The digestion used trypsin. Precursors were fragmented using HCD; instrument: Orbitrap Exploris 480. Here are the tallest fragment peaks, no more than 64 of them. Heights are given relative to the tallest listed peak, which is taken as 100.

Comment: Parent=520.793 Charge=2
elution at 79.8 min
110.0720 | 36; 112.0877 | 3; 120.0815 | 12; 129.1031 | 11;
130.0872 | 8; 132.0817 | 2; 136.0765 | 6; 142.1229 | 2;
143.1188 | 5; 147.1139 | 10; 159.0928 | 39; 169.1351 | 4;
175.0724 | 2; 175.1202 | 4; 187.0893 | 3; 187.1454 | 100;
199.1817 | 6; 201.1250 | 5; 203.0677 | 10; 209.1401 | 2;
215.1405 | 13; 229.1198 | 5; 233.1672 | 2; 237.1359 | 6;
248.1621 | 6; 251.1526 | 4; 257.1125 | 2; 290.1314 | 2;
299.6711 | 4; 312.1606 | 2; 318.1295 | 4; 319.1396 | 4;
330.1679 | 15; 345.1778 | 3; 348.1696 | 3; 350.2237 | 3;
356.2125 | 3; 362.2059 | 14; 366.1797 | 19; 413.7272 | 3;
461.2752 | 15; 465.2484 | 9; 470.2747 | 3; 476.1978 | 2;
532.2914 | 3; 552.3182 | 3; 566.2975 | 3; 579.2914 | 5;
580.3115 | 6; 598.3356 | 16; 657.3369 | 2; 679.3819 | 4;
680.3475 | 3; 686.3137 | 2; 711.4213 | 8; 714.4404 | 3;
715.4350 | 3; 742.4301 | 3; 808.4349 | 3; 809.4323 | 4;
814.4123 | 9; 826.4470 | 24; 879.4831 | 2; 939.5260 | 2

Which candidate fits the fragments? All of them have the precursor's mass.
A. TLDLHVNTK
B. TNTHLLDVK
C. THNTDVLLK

Candidate A.

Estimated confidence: 99%
Ions assigned:
m/z 147.1139: y1
m/z 248.1621: y2
m/z 362.2059: y3
m/z 461.2752: y4
m/z 598.3356: y5
m/z 299.6711: y5++
m/z 711.4213: y6
m/z 356.2125: y6++
m/z 826.4470: y7
m/z 413.7272: y7++
m/z 939.5260: y8
m/z 470.2747: y8++
m/z 215.1405: b2
m/z 330.1679: b3
m/z 580.3115: b5
m/z 679.3819: b6
m/z 129.1031: y1-H2O
m/z 130.0872: y1-NH3
m/z 345.1778: y3-NH3
m/z 808.4349: y7-H2O
m/z 312.1606: b3-H2O
m/z 187.1454: a2
m/z 552.3182: a5
m/z 201.1250: internal-LD-CO
m/z 209.1401: internal-HV-CO
m/z 229.1198: internal-LD
m/z 237.1359: internal-HV
m/z 251.1526: internal-LH
m/z 350.2237: internal-LHV
m/z 366.1797: internal-DLH
m/z 465.2484: internal-DLHV
m/z 110.0720: H immonium